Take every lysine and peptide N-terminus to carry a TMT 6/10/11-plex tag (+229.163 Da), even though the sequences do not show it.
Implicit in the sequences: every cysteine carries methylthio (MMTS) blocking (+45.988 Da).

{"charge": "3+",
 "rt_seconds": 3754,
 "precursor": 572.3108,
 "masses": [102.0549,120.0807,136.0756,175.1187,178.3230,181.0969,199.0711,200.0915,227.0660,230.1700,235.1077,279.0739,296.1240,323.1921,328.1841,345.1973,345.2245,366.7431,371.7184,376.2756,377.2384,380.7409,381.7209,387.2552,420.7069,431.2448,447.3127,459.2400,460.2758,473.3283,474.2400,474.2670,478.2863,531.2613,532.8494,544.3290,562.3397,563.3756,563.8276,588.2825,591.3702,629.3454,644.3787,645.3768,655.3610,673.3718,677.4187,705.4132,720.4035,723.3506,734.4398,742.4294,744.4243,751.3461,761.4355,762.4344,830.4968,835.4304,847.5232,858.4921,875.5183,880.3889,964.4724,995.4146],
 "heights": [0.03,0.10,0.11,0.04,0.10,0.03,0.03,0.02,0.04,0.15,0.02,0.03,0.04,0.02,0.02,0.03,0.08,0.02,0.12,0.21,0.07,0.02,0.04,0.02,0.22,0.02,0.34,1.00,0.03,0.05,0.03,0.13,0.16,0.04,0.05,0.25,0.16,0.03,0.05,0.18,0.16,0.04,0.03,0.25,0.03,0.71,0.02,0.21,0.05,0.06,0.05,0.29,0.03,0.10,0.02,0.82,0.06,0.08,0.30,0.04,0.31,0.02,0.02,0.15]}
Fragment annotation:
y1	376.2756
y2	447.3127
y3	562.3397
y5^2+	420.7069
b1	377.2384
b2	478.2863
b3	591.3702
b4	705.4132
b5	762.4344
b6	875.5183
y3-H2O	544.3290
y4-H3PO4	645.3768
y4-H3PO4^2+	323.1921
y5-H3PO4	742.4294
y5-H3PO4^2+	371.7184
b2-H2O	460.2758
b5-H2O	744.4243
b6-NH3	858.4921
a3	563.3756
a4	677.4187
a5	734.4398
a6	847.5232
internal PT[+79.9663]	279.0739
imm(F)	120.0807
cleaved tag	230.1700
Proposed sequence: FTINGLPT[+79.9663]DAK - 99%
Modifications: phosphorylation on T8
Formula: C69[13C]8H126N15[15N]2O24P
Monoisotopic mass: 1713.9108 Da
Precursor error: -0.2 ppm
Explained intensity: 55%
From protein: Myosin-binding protein C, slow-type (Mybpc1, A0A571BEN1)
Species: Mus musculus

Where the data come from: Sampled organism(s): Mus musculus. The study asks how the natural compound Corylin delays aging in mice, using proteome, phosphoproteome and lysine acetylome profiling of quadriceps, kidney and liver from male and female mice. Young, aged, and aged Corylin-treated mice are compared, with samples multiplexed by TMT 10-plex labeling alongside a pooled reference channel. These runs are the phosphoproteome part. Experimental condition: strain: C57BL/6J; material: quadriceps muscle; extract: TiO2 phosphopeptide enrichment (acetyl-lysine flow-through); sex: male; mixed groups: young, aged, aged + Corylin, pooled reference. Enzyme: trypsin. MS used: Orbitrap Fusion Lumos.